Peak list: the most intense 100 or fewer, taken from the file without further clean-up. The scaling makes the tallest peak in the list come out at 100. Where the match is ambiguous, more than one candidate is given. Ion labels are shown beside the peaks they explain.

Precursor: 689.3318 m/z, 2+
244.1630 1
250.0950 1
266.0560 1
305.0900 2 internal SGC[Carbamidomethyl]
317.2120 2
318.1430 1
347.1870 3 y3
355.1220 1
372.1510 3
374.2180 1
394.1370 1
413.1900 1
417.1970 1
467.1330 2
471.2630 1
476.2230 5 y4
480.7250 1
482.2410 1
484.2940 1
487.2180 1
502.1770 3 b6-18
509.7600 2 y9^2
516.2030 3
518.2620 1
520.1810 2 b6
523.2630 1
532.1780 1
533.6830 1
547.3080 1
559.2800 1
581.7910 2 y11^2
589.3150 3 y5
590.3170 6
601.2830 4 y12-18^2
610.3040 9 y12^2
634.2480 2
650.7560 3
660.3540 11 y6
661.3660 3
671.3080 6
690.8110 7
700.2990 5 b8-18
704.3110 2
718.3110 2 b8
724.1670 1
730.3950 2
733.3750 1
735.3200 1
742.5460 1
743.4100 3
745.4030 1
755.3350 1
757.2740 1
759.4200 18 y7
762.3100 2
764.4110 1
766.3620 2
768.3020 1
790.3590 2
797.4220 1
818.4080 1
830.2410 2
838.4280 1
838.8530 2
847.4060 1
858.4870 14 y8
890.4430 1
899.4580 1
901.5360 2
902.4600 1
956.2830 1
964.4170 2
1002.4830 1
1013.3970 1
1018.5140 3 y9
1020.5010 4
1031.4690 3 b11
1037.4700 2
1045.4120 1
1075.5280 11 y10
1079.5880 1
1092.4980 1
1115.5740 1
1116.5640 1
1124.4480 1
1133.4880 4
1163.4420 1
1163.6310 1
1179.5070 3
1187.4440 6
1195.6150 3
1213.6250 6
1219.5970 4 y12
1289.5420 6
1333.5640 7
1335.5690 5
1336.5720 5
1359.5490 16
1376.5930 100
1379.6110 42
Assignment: SAGSGC[Carbamidomethyl]VVALEAEK [0.99]
Mods: carbamidomethylation on C6
Monoisotopic mass: 1376.6606 Da
Mass error: -8.4 ppm
Matched intensity: 25%
Bonds covered: 10 of 13
Protein match: Thioredoxin reductase (PDIGIT_LOCUS5199, A0A9W4XKS2)
Location: 306-319
Species: Periconia digitata

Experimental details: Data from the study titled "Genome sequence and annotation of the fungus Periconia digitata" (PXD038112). Sample from Periconia digitata. Sample conditions: strain: Y3 (CNCM I-4278); material: mycelium. enzyme=trypsin. Spectra from timsTOF Pro.